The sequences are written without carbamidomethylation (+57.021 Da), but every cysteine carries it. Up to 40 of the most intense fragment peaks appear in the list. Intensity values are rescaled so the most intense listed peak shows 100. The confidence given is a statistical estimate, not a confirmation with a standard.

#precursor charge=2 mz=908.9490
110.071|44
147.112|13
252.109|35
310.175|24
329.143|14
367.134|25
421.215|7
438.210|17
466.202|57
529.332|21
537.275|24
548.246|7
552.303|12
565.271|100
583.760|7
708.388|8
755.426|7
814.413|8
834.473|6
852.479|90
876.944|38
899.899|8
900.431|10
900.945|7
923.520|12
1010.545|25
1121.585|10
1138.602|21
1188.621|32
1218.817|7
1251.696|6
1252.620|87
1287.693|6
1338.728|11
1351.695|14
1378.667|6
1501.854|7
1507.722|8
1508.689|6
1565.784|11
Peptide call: HNDVVPTM[Oxidation]AQGVIEYK, about even; alternatively HNDVVPTM[Oxidation]AQGVLEYK, about even
Leucine and isoleucine cannot be told apart here.
Ions assigned (top candidate): immonium H = 110.071, y1 = 147.112, b2 = 252.109, y2 = 310.175, internal NDV = 329.143, b3 = 367.134, a4 = 438.210, b4 = 466.202, a5 = 537.275, b5-NH3 = 548.246, y4 = 552.303, b5 = 565.271, b11++ = 583.760, y6 = 708.388, precursor-CH4SO++ = 876.944, precursor-NH3++ = 900.431, y11-CH4SO = 1188.621, y11 = 1252.620, y12-CH4SO = 1287.693, y12 = 1351.695, b13 = 1378.667, b14 = 1507.722, y14 = 1565.784

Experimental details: Biological source: Homo sapiens. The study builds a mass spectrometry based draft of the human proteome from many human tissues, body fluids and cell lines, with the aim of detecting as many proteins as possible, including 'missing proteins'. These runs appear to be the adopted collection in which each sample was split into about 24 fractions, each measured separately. The proteins underwent trypsin digestion. Fragment ions were generated by HCD.